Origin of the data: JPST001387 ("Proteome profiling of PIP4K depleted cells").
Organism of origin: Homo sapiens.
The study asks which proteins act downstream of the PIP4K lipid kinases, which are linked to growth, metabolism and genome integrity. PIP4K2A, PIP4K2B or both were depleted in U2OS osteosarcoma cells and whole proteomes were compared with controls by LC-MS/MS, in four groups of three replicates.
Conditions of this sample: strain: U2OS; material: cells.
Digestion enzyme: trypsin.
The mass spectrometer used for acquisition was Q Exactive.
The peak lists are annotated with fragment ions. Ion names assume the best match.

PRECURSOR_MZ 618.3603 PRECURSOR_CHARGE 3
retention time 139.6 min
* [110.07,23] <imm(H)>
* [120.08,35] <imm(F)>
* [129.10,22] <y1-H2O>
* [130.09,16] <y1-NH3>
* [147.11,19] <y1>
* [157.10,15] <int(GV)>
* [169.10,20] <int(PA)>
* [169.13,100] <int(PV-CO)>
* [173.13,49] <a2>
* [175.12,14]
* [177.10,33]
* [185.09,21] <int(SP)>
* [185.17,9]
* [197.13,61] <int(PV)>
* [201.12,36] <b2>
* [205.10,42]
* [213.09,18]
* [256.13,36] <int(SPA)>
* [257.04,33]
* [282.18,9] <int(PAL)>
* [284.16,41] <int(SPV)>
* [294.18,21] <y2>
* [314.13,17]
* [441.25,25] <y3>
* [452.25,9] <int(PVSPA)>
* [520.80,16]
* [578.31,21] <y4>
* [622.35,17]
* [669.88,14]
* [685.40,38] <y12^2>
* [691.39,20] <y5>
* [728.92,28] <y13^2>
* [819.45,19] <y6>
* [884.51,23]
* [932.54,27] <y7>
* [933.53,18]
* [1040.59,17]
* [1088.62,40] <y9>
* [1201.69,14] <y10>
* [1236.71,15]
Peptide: LSPVSPALGVLQLHFFK 99%
Mods: none | Chemical formula: C90H141N21O21 | Calculated mass: 1852.0611 Da | Error: -1.1 ppm | Share of listed intensity explained: 73% | Protein match: tRNA wybutosine-synthesizing protein 4 (LCMT2, O60294) | Protein's organism: Homo sapiens | Observed mass: 1852.059 Da | Order taken from the database: L1-S2, P3-V4, P6-A7, G9-V10